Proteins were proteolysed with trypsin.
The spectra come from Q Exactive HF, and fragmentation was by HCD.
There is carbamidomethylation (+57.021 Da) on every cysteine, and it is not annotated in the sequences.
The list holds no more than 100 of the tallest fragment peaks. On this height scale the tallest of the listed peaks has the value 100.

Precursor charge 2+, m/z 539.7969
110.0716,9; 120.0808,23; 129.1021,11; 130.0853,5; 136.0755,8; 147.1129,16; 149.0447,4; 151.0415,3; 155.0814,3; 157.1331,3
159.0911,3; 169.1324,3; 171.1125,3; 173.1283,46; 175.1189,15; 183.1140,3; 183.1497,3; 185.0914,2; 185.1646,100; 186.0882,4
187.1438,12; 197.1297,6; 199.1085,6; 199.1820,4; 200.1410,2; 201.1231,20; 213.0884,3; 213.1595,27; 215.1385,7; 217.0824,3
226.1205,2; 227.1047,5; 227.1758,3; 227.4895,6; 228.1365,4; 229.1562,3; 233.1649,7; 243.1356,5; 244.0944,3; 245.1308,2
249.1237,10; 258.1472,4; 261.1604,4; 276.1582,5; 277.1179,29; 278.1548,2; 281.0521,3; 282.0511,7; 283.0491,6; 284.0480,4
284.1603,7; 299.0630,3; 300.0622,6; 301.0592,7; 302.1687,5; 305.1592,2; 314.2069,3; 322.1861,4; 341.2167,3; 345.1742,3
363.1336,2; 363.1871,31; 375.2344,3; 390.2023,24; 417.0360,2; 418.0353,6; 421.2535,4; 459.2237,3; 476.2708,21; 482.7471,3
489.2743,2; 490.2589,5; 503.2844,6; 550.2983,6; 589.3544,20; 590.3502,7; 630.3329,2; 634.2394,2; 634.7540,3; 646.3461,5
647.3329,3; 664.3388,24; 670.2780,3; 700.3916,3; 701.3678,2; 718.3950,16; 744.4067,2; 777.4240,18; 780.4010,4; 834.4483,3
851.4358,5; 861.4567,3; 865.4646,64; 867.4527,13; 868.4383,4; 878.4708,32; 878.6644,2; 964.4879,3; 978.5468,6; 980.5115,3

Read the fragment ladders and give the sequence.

The precursor ion (m/z 539.7969, charge 2+) has a neutral mass of 1077.579 Da.

y ions in order from the C-terminus, measured from water plus a proton (19.018):
y1 175.1189: +156.1011 = R
y2 322.1861: +147.0672 = F
y3 421.2535: +99.0674 = V
y4 550.2983: +129.0448 = E
y5 664.3388: +114.0405 = N
y6 777.4240: +113.0852 = L/I
y7 878.4708: +101.0468 = T
Spacing between the final y ion and MH+: 200.12 = possibly L/I + S, or T + V (order not shown)

Series: b; read from: N-terminus; start: a proton (1.007):
b2 201.1231: +200.1158 = possibly L/I + S, or T + V (order not shown)
b3 302.1687: +101.0456 = T

From these steps alone: <gap 200.1158>TLNEVFR. L stands for leucine or isoleucine, which have the same mass.

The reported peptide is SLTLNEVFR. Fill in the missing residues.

SL weighs 200.116, for the gap of 200.1158.
Total: 1077.582 Da calculated, 1077.579 Da from the precursor.

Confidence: confident, 99%
What each peak is: 120.08 = imm F | 173.13 = a2 | 175.12 = y1 | 183.11 = b2-H2O | 201.12 = b2 | 284.16 = b3-H2O | 302.17 = b3 | 305.16 = y2-NH3 | 322.19 = y2 | 421.25 = y3 | 550.30 = y4 | 664.34 = y5 | 777.42 = y6 | 878.47 = y7
Apparently also in the isolation window: VIFEIISEK, 2+, precursor 539.31. Ions: 147.11 = y1 | 213.16 = b2 | 363.19 = y3 | 476.27 = y4 | 589.35 = y5 | 718.40 = y6 | 865.46 = y7 | 978.55 = y8